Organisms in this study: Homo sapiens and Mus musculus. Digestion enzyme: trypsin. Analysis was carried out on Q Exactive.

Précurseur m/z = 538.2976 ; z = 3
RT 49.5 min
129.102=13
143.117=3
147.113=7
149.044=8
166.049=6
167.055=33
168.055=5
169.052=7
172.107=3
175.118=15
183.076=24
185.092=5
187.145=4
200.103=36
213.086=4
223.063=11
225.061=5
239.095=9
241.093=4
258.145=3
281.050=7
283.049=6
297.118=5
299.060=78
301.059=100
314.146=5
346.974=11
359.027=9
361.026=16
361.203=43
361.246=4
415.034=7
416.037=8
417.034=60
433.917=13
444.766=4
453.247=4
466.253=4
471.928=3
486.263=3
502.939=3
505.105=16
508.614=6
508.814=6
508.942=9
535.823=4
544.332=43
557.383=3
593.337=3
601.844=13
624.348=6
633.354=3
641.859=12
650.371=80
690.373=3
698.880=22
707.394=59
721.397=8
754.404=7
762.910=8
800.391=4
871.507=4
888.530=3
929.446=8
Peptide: AQNPDAKTTELIRR, 99%
Calculated mass: 1611.8693 Da; Precursor error: +1.1 ppm; Intensity explained: 39%; Taxon: Homo sapiens; Residues the ladder does not order: A1-Q2, T8-E10, L11-R13
Fragment ions: 175.118 y1, 557.383 y4, 888.530 y7, 444.766 y7++, 508.814 y8++, 544.332 y9++, 601.844 y10++, 650.371 y11++, 433.917 y11+++, 707.394 y12++, 471.928 y12+++, 200.103 b2, 314.146 b3, 535.823 y9-NH3++, 593.337 y10-NH3++, 641.859 y11-NH3++, 698.880 y12-NH3++, 762.910 y13-NH3++, 183.076 b2-NH3, 297.118 b3-NH3, 172.107 a2